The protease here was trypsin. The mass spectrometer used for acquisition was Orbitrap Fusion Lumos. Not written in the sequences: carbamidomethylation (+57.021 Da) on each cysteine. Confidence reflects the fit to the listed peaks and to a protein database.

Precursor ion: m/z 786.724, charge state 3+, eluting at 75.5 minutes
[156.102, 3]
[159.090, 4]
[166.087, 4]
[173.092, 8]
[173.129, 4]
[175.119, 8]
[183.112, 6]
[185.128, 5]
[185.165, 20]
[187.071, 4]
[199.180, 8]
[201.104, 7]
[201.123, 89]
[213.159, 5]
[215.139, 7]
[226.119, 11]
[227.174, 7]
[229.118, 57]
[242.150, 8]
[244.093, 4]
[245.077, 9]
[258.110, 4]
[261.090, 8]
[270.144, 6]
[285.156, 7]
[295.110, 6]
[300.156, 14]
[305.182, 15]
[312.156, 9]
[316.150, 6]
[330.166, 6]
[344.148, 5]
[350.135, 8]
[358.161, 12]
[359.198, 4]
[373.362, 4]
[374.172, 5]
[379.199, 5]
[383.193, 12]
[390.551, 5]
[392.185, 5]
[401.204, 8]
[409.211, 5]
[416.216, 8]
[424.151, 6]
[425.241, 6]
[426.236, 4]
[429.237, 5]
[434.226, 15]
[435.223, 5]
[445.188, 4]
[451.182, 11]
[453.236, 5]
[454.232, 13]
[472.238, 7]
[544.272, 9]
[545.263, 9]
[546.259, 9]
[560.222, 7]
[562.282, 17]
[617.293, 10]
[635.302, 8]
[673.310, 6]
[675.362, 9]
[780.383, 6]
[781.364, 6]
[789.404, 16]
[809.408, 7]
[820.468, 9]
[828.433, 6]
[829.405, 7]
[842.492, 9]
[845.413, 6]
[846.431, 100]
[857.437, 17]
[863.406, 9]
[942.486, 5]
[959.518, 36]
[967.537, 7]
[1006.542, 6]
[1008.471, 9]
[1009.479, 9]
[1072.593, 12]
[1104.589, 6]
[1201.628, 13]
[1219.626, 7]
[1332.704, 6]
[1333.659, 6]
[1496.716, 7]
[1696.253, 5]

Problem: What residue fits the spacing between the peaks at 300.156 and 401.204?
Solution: Taking the difference yields 101.048, in agreement with threonine (T), residue mass 101.048.

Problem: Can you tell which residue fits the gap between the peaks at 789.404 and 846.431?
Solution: Observed 57.027, residue mass 57.021, matched to glycine (G).

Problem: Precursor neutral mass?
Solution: The expression (m/z − 1.00728) × 3 evaluates to 2357.150 Da.

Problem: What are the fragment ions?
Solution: y3 (305.182) | y4 (434.226) | y5 (562.282) | y6 (675.362) | y7 (789.404) | y8 (846.431) | y9 (959.518) | y10 (1072.593) | y11 (1201.628) | y12 (1332.704) | b2 (229.118) | b3 (300.156) | b4 (401.204) | b5 (472.238) | b6 (635.302) | b8 (863.406) | y4-H2O (416.216) | y5-H2O (544.272) | y5-NH3 (545.263) | y8-H2O (828.433) | y8-NH3 (829.405) | y9-NH3 (942.486) | b4-H2O (383.193) | b5-H2O (454.232) | b6-H2O (617.293) | b8-H2O (845.413) | b9-H2O (1008.471) | a2 (201.123) | int. AT (173.092) | int. LA (185.128) | int. EG (187.071) | int. LI-CO (199.180) | int. LI (227.174) | int. LQ (242.150) | int. QE (258.110) | int. ME (261.090) | int. IGN (285.156) | int. YM (295.110) | int. AYD (350.135) | int. MEL (374.172) | int. YME (424.151) | int. TAYD (451.182) | b9-H2O 13C (1009.479)

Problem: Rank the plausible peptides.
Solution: DLATAYDIYMELIGNLQEGTK [near certain, 99%]

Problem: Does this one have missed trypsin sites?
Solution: It has none.

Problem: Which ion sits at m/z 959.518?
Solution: m/z 959.518 is identified as y9, representing the last 9 residues (IGNLQEGTK), charge 1+.

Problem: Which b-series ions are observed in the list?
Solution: b2, b3, b4, b5, b6 and b8.

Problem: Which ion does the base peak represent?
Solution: Peak m/z 846.431 -> y8: the last 8 residues (GNLQEGTK), charge 1+.